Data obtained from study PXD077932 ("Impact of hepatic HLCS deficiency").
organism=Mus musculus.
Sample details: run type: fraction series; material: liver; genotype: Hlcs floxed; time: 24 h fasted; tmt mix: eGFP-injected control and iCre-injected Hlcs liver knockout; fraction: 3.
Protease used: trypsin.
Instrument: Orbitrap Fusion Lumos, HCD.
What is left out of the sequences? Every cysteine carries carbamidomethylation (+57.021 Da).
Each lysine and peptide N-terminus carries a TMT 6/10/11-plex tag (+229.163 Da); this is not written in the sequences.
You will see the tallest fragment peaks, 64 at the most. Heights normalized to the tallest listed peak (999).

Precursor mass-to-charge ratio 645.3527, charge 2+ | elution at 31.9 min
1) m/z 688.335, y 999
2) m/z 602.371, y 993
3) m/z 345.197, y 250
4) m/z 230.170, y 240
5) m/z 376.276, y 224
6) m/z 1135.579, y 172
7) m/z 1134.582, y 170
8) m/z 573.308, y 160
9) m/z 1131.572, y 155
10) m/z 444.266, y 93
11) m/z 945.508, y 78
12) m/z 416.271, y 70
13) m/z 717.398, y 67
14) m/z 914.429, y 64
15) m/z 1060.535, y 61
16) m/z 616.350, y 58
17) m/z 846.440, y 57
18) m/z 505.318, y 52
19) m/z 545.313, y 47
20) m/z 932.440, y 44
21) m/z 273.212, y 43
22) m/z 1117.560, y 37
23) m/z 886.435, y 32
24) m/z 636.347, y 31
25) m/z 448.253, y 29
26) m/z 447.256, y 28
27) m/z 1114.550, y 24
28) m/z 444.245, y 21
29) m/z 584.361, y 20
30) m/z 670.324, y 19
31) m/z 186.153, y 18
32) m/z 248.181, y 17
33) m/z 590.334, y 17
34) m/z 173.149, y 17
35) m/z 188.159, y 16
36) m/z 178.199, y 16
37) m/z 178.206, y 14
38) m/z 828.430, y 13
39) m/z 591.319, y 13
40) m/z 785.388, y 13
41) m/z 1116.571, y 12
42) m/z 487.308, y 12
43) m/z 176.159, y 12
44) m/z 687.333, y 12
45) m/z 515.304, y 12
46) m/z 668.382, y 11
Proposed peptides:
1) DVEDPEK - firm
Precursor mass error: -0.6 ppm
Cleavages seen: 6 of 6
From protein: Electron transfer flavoprotein regulatory factor 1 (Etfrf1, Q91V16)
Residues: 43-49
Species: Mus musculus
Order not shown by the fragments: none
Marked peaks:
230.170,cleaved tag
345.197,b1
376.276,y1
416.271,a2
444.266,b2
487.308,y2-H2O
505.318,y2
545.313,a3
573.308,b3
584.361,y3-H2O
602.371,y3
636.347,parent-H2O^2+
670.324,b4-H2O
688.335,b4
717.398,y4
785.388,b5
828.430,y5-H2O
846.440,y5
886.435,a6
914.429,b6
945.508,y6